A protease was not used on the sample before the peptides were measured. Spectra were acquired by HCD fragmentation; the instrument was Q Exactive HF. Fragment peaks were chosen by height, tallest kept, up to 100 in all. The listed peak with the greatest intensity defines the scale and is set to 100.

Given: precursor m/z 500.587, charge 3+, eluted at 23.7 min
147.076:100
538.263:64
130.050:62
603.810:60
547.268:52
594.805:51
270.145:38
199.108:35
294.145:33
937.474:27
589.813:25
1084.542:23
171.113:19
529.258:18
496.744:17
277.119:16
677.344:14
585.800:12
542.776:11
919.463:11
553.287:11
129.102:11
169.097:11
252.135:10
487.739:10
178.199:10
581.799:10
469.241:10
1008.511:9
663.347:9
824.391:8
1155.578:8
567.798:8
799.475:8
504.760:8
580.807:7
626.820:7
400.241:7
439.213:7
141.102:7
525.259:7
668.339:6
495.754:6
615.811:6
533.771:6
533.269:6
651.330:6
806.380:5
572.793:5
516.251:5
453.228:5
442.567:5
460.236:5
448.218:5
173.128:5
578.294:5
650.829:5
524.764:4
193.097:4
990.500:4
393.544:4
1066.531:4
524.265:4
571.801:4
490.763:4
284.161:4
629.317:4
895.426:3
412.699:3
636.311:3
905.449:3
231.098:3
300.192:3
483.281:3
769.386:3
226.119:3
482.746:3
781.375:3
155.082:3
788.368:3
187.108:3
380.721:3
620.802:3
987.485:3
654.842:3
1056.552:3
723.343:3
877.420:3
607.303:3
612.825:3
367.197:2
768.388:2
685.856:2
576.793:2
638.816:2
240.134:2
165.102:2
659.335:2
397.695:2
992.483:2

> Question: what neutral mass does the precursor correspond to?
1498.739 Da, which is the difference m/z − 1.00728 multiplied by 3.

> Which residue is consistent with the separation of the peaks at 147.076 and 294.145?
The spacing of 147.069 matches phenylalanine (F), whose residue mass is 147.068.

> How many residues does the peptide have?
Residue count: 14.

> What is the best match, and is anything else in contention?
TPAPAKSDHSTLFQ
Posterior probability: 0.99
Not ruled out: nothing close

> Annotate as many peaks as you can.
130.050  y1-NH3
141.102  internal PA-CO
147.076  y1
169.097  internal PA
171.113  a2
199.108  b2
240.134  internal APA
252.135  b3-H2O
270.145  b3
277.119  y2-NH3
294.145  y2
367.197  b4
453.228  b9 2+
487.739  b10-H2O 2+
496.744  b10 2+
538.263  b11-H2O 2+
547.268  b11 2+
594.805  b12-H2O 2+
603.810  b12 2+
607.303  y11-NH3 2+
615.811  y11 2+
636.311  internal PAKSDH
651.330  y12 2+
668.339  b13-H2O 2+
677.344  b13 2+
768.388  b8
905.449  b9
992.483  b10

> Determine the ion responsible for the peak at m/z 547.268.
Peak m/z 547.268 -> b11 2+: the first 11 residues (TPAPAKSDHST), charge 2+.